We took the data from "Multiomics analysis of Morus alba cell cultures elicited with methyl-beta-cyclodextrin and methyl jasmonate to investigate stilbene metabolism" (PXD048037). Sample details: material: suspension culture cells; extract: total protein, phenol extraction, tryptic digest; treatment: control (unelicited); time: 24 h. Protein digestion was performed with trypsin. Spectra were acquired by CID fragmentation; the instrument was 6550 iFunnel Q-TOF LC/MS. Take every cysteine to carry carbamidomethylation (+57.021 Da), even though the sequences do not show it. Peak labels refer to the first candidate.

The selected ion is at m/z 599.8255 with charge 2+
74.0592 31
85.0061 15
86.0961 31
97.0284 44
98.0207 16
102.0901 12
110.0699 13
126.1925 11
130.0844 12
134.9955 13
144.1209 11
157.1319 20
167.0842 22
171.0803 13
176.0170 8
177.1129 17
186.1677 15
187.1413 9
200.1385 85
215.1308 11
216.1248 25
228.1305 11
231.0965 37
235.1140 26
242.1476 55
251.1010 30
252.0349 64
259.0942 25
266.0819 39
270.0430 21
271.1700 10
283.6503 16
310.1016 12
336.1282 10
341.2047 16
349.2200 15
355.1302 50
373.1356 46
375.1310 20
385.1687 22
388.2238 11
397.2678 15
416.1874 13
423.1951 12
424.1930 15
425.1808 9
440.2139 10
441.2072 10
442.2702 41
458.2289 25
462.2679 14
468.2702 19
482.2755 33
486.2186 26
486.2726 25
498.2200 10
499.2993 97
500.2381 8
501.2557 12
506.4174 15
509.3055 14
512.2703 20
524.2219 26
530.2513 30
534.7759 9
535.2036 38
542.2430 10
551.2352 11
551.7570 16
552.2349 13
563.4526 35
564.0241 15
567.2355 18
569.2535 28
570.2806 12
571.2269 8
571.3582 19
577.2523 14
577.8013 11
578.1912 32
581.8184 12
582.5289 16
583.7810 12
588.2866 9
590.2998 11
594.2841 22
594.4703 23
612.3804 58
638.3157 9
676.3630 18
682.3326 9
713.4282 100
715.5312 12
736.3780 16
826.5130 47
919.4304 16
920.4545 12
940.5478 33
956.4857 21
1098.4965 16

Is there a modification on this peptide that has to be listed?
No, nothing to report.

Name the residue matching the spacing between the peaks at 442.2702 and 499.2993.
The difference is 57.0291, which corresponds to glycine (G), residue mass 57.0215.

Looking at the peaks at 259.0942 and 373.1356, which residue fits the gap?
For a gap of 114.0414, the match is asparagine (N), with residue mass 114.0429.

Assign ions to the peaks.
442.27: y4; 499.30: y5; 612.38: y6; 713.43: y7; 826.51: y8; 940.55: y9; 259.09: b2; 373.14: b3; 486.22: b4; 482.28: y5-NH3; 462.27: y9-NH3++; 355.13: b3-H2O; 569.25: b5-H2O; 682.33: b6-H2O; 231.10: a2; 74.06: T immonium; 86.10: L/I immonium

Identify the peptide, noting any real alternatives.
{"EENITLGPAVR": "99%"}